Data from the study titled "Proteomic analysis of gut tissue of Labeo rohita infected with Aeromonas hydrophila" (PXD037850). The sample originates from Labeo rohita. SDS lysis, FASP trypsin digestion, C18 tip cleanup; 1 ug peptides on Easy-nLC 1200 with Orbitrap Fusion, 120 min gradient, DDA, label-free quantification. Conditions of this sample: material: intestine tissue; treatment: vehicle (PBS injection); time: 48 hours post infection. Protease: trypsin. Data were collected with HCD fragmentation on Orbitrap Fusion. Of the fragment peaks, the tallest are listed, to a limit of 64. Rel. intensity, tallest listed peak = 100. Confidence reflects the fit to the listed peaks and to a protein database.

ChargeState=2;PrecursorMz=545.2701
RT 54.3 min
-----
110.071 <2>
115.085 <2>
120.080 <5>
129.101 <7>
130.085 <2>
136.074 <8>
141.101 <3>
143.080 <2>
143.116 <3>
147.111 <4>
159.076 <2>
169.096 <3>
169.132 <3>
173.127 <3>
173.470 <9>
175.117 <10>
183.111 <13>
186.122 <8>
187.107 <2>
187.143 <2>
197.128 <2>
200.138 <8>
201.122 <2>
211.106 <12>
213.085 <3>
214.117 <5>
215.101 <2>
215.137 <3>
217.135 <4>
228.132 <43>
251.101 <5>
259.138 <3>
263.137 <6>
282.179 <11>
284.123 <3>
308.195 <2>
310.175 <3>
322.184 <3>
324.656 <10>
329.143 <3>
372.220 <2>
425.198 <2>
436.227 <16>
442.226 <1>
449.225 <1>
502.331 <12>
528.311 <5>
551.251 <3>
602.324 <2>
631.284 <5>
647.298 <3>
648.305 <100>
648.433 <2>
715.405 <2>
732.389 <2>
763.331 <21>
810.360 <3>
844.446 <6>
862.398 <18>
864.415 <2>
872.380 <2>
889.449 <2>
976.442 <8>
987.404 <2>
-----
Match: LNVDPDNFR - near certain
Mods: none
Elemental formula: C47H72N14O16
Calculated monoisotopic mass: 1088.5251 Da
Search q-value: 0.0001
From protein: GATOR complex protein NPRL3 (ROHU_017592, A0A498NFT9)
Location: 96-104
Protein's organism: Labeo rohita
Measured neutral mass: 1088.526 Da
Order not fixed by the main ion series: none
Marked peaks: 175.117 is y1 | 322.184 is y2 | 436.227 is y3 | 551.251 is y4 | 648.305 is y5 | 324.656 is y5++ | 763.331 is y6 | 862.398 is y7 | 976.442 is y8 | 228.132 is b2 | 442.226 is b4 | 631.284 is y5-NH3 | 211.106 is b2-NH3 | 310.175 is b3-NH3 | 425.198 is b4-NH3 | 200.138 is a2 | 186.122 is internal NV-CO | 187.107 is internal VD-CO | 213.085 is internal DP | 214.117 is internal NV | 215.101 is internal VD | 329.143 is internal NVD | 120.080 is imm F